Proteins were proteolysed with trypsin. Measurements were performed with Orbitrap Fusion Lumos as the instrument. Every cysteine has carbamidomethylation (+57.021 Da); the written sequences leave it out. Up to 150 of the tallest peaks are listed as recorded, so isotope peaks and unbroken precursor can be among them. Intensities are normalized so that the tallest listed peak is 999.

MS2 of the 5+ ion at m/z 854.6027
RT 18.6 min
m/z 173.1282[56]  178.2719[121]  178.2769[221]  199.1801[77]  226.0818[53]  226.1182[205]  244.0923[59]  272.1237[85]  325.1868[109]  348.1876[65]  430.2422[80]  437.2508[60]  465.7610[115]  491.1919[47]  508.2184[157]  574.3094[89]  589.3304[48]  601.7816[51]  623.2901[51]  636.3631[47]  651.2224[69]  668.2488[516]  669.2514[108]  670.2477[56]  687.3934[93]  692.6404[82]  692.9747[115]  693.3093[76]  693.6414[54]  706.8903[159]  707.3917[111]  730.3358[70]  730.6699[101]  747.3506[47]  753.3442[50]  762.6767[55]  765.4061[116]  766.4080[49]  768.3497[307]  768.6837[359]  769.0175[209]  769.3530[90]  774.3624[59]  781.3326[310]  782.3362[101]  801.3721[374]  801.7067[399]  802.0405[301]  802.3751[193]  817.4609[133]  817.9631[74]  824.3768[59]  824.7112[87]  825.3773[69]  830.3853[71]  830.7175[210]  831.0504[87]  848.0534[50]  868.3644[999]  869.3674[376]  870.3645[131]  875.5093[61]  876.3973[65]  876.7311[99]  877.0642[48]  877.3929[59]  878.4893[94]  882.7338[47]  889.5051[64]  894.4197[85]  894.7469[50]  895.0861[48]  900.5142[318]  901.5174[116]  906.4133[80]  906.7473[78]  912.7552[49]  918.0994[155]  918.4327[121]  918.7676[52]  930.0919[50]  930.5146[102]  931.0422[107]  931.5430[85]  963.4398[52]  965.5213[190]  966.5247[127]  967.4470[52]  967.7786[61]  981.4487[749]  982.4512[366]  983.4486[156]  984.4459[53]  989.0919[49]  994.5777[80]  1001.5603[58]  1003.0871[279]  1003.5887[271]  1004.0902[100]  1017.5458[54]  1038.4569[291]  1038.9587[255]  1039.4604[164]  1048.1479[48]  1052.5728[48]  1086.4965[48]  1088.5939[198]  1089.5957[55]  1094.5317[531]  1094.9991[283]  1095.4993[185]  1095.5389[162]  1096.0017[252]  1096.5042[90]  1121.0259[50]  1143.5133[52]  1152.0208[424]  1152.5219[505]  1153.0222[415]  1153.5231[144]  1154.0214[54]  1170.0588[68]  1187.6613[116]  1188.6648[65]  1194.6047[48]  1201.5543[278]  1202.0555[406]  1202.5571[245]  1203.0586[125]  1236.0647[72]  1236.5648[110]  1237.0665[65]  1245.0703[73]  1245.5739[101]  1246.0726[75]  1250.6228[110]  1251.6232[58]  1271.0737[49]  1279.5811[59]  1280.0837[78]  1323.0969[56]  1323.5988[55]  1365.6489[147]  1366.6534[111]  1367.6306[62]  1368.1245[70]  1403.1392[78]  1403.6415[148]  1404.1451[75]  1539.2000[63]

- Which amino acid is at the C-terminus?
  Lysine [K].

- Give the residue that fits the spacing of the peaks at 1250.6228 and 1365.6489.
  That is a gap of 115.0261, so it matches aspartate (D) (residue mass 115.0269).

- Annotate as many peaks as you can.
  868.3644 -> y7+ | 981.4487 -> y8+ | 1094.5317 -> y9+ | 668.2488 -> y5+ | 1152.5219 -> b21++ M+1 | 1152.0208 -> b21++ | 1153.0222 -> b21++ M+2 | 1202.0555 -> b22++ M+1 | 801.7067 -> b22+++ M+1 | 869.3674 -> y7+ M+1 | 801.3721 -> b22+++ | 982.4512 -> y8+ M+1 | 768.6837 -> b21+++ M+1 | 781.3326 -> y6+ | 768.3497 -> b21+++ | 802.0405 -> b22+++ M+2 | 1038.4569 -> b19++ | 1094.9991 -> b20++ | 1201.5543 -> b22++ | 1038.9587 -> b19++ M+1 | 1096.0017 -> b20++ M+2 | 1202.5571 -> b22++ M+2 | 769.0175 -> b21+++ M+2 | 802.3751 -> b22+++ M+3 | 1095.4993 -> b20++ M+1 | 1039.4604 -> b19++ M+2 | 1095.5389 -> y9+ M+1 | 508.2184 -> y4+ | 983.4486 -> y8+ M+2 | 1403.6415 -> b27++ M+1 | 1365.6489 -> y12+ | 1153.5231 -> b21++ M+3 | 870.3645 -> y7+ M+2 | 1203.0586 -> b22++ M+3 | 465.7610 -> b9++ | 692.9747 -> b19+++ M+1 | 1366.6534 -> y12+ M+1 | 1250.6228 -> y11+ | 1236.5648 -> b23-H2O++ M+1 | 669.2514 -> y5+ M+1 | 930.5146 -> b9+ | 1245.5739 -> b23++ M+1 | 730.6699 -> b20+++ M+1 | 782.3362 -> y6+ M+1 | 687.3934 -> b6+ | 769.3530 -> b21+++ M+3 | 1096.5042 -> b20++ M+3 | 574.3094 -> b5+ | 272.1237 -> int VDG | 692.6404 -> b19+++ | 430.2422 -> b8++ | 1280.0837 -> b24-H2O++ M+1 | 1403.1392 -> b27++ | 693.3093 -> b19+++ M+2 | 1404.1451 -> b27++ M+2 | 1246.0726 -> b23++ M+2 | 1245.0703 -> b23++ | 1236.0647 -> b23-H2O++ | 830.3853 -> b23+++ | 730.3358 -> b20+++ | 1368.1245 -> b26++ M+1 | 651.2224 -> y5-NH3+ | 1237.0665 -> b23-H2O++ M+2 | 348.1876 -> y3+ | 1367.6306 -> b26++ | 437.2508 -> b4+ | 1279.5811 -> b24-H2O++ | 1251.6232 -> y11+ M+1 | 1323.0969 -> b25-H2O++ | 1323.5988 -> b25-H2O++ M+1 | 1017.5458 -> b10+ | 693.6414 -> b19+++ M+3 | 984.4459 -> y8+ M+3 | 963.4398 -> y8-H2O+ | 1143.5133 -> b21-NH3++ | 491.1919 -> y4-NH3+

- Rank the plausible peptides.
  SVIHHLTAASSEM(ox)DEEHGQLNVSSSAAVDGVIISLCCNSK
Probability correct: 0.98

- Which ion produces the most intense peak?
  The signal at m/z 868.3644 is annotated y7+: the last 7 residues (SLCCNSK), charge 1+.

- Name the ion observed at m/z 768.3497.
  It is b21+++ at m/z 768.3497: the first 21 residues (SVIHHLTAASSEMDEEHGQLN), charge 3+.

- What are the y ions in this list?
  y3, y4, y5, y6, y7, y8, y9, y11 and y12.

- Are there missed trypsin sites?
  None were missed.